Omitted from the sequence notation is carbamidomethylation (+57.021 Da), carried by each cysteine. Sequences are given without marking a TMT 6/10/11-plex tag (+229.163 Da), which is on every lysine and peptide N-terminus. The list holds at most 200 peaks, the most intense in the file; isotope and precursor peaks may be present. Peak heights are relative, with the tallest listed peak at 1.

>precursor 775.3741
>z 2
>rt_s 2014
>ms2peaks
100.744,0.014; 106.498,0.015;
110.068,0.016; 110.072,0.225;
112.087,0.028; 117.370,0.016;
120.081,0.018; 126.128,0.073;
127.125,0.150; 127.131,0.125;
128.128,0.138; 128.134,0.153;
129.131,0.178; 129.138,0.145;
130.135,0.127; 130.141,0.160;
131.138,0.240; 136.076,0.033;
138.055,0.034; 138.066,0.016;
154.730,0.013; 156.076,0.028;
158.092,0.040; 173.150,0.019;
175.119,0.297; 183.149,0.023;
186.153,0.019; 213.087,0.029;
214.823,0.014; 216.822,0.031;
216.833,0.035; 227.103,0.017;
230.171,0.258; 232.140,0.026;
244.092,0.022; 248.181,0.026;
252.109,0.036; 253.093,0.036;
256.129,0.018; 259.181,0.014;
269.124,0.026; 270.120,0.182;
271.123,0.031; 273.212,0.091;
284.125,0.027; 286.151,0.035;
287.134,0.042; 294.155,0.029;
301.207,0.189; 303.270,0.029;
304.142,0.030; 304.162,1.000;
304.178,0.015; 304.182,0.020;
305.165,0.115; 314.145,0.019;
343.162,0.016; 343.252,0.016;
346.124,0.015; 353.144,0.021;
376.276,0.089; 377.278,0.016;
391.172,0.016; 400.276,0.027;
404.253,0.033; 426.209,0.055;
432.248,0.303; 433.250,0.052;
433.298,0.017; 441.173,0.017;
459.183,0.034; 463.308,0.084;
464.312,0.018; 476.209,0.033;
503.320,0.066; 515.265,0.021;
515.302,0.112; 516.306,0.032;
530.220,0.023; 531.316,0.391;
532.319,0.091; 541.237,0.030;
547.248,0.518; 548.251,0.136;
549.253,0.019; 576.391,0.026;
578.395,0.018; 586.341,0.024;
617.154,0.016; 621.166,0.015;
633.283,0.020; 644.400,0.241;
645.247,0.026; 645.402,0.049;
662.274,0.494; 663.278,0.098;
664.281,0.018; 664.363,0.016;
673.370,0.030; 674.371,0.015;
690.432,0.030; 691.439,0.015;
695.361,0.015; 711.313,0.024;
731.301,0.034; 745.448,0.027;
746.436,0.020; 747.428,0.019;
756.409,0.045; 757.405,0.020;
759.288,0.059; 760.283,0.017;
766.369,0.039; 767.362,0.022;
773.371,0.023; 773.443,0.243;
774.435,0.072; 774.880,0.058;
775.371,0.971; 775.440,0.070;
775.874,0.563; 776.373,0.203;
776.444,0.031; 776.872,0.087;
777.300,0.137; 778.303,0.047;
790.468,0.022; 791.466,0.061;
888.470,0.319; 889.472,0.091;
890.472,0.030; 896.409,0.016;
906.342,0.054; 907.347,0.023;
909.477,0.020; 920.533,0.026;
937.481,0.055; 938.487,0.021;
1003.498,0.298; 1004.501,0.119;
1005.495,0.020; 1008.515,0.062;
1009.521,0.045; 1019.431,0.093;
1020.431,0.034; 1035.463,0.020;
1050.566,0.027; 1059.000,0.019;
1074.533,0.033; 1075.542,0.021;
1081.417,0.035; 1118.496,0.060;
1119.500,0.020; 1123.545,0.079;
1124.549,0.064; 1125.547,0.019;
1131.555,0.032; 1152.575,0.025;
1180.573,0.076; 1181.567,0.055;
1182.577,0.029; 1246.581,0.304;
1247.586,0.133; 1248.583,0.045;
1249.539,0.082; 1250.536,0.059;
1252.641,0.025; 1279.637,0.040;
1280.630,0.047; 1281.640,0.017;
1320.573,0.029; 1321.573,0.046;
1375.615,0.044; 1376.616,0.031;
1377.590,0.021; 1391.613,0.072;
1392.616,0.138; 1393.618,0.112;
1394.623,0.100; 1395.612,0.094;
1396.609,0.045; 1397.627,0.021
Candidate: unknown
Neutral mass: 1548.734 Da

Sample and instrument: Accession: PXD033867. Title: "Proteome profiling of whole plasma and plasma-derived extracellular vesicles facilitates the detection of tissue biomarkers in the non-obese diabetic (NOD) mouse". The sample under study is from Mus musculus. Sample conditions: strain: NOD; fraction: HiRIEF fraction 02. Protein digestion was performed with trypsin. Precursors were fragmented using HCD; instrument: Q Exactive HF.